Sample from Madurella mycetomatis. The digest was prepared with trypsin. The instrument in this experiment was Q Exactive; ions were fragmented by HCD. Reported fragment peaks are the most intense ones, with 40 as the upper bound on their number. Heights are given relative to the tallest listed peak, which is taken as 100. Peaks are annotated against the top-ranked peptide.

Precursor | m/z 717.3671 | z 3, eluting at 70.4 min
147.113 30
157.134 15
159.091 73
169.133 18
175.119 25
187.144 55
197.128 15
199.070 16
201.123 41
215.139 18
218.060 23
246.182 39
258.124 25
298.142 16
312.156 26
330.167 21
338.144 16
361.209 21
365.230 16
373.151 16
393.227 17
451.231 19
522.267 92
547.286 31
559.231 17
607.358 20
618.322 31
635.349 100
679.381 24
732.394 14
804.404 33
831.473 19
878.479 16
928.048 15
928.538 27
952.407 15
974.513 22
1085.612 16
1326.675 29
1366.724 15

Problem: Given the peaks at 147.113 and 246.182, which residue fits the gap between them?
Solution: Between the peaks lies a gap of 99.069, matching valine (V), for which the residue mass is 99.068.

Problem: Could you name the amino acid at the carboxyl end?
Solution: The residue is lysine (K).

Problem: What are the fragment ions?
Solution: {"y1": 147.113, "a2": 157.134, "imm. W": 159.091, "PV-28 internal": 169.133, "PV internal": 197.128, "y2": 246.182, "WA internal": 258.124, "PVD internal": 312.156, "AHE internal": 338.144, "y3": 361.209, "a4": 365.230, "AWD internal": 373.151, "b4": 393.227, "LAHE internal": 451.231, "b5": 522.267, "y4": 547.286, "WAWD internal": 559.231, "a6": 607.358, "y5": 618.322, "b6": 635.349, "b7": 732.394, "y6": 804.404, "b8": 831.473, "y8": 974.513}

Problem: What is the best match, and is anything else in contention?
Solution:
1) ALAHEIPVDTEGLWAWDVK: near certain, 99%

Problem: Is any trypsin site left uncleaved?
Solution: No.

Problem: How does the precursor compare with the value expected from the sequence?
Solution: The error is -2.3 ppm relative to the theoretical m/z of 717.3687.